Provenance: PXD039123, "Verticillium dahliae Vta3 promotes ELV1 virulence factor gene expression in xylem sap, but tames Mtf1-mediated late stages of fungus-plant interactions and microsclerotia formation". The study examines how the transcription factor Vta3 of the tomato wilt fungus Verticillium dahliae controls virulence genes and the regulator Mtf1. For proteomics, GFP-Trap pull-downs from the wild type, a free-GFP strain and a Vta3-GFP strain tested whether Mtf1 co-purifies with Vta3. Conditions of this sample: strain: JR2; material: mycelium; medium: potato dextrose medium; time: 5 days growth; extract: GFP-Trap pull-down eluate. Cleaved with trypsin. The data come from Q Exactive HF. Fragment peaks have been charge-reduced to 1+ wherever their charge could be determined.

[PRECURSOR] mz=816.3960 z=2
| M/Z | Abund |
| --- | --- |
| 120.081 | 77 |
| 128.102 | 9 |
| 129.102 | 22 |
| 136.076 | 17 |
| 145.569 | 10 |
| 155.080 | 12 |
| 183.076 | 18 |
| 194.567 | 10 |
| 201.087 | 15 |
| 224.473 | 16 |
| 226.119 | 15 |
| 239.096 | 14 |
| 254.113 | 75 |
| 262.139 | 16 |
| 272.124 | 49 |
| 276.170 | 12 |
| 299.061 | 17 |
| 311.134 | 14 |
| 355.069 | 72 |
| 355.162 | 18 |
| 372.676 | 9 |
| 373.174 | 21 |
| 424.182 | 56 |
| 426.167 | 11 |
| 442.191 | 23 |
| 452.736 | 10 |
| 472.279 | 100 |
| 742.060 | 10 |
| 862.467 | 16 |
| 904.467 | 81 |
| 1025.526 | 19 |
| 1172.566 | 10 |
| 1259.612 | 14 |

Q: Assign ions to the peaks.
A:
262.139 → y2 +DK
472.279 → y4 +PL
862.467 → y7 +DFK
1025.526 → y8 +Y
1259.612 → y10 +SF
201.087 → b2 +(ac)-AS
272.124 → b3 +A
373.174 → b4 +T
129.102 → y1-H2O
183.076 → b2-H2O
254.113 → b3-H2O
355.162 → b4-H2O
442.191 → b5-H2O
276.170 → internal-FK
426.167 → internal-FYD
120.081 → imm F
136.076 → imm Y

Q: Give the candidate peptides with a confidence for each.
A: (ac)-ASATSFYDFKPLDK, probability 90%

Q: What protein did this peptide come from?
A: Glutathione peroxidase (BJF96_g6074, A0A2J8FM58), residues 2 to 15 (not unique: other genes encoding it, 1).

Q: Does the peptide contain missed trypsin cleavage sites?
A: No site was missed.

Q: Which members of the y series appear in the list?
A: y2, y4, y7, y8 and y10.

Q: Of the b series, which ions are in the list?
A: b2, b3 and b4.